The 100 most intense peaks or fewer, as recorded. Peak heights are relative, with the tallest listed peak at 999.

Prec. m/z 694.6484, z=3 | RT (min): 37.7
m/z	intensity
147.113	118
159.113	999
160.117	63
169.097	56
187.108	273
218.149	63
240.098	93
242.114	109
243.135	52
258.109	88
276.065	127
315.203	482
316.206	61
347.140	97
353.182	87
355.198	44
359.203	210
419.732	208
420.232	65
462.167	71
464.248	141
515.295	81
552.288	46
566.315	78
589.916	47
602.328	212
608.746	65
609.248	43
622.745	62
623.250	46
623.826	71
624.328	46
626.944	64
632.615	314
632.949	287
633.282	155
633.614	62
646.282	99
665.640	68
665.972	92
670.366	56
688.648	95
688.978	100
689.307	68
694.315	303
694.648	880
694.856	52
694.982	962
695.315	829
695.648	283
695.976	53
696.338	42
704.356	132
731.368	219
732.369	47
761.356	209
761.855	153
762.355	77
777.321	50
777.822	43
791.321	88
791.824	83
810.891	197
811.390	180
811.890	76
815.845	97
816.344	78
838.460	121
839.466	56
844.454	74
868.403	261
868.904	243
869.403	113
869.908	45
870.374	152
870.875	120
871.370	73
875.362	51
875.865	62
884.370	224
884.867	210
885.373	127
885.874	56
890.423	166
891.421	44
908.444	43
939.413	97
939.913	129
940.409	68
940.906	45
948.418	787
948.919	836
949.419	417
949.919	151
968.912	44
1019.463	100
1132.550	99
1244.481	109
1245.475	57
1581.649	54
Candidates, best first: {"SVC(+57.02)DVC(+57.02)DDRHPAFAHPAK": "firm"}
Mods: carbamidomethylation on C3 and carbamidomethylation on C6
Elemental formula: C87H132N28O28S2
Monoisotopic mass: 2080.9207 Da
Precursor mass error: +1.3 ppm
Source protein: Lam-2 (WBGene00276112, A0A2A6CR85)
Residues: 91-108
Organism: Pristionchus pacificus
Observed mass: 2080.923 Da
Residues the ladder does not order: C6-D7, R9-H10, P11-A12, F13-A14
Identified fragments: 147.113 y1, 159.113 a2, 160.117 a2+i, 169.097 b2-18, 187.108 b2, 218.149 y2, 276.065 internal C(+57.02)D, 315.203 y3, 316.206 y3+i, 347.140 b3, 419.732 y8^2, 420.232 y8^2+i, 462.167 b4, 566.315 y10^2, 622.745 b10^2, 623.250 b10^2+i, 623.826 y11^2, 624.328 y11^2+i, 632.615 y16^3, 632.949 y16^3+i, 633.282 y16^3+2i, 633.614 y16^3+3i, 665.640 y17^3, 665.972 y17^3+i, 670.366 y6, 688.648 precursor-18^3, 688.978 precursor-18^3+i, 689.307 precursor-18^3+2i, 694.648 precursor^3, 694.982 precursor^3+i, 695.315 precursor^3+2i, 695.648 precursor^3+3i, 761.356 y13^2, 761.855 y13^2+i, 762.355 y13^2+2i, 810.891 y14^2, 811.390 y14^2+i, 811.890 y14^2+2i, 815.845 b14^2, 816.344 b14^2+i, 838.460 y8, 839.466 y8+i, 868.403 y15^2, 868.904 y15^2+i, 869.403 y15^2+2i, 869.908 y15^2+3i, 875.362 b15-18^2, 875.865 b15-17^2, 884.370 b15^2, 884.867 b15^2+i, 885.373 b15^2+2i, 885.874 b15^2+3i, 939.413 y16-18^2, 939.913 y16-17^2, 940.409 y16-17^2+i, 940.906 y16-17^2+2i, 948.418 y16^2, 948.919 y16^2+i, 949.419 y16^2+2i, 949.919 y16^2+3i, 1244.481 b10, 1245.475 b10+i

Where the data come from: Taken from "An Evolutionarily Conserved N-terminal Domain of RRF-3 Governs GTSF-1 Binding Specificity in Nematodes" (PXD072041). The study's record names Caenorhabditis briggsae and Pristionchus pacificus. Sample details: material: whole animals (gravid adults); genotype: wild type; treatment: IgG control (rabbit IgG); time: adult; extract: immunoprecipitation. The digesting enzyme was trypsin. The instrument in this experiment was Q Exactive Plus; ions were fragmented by HCD.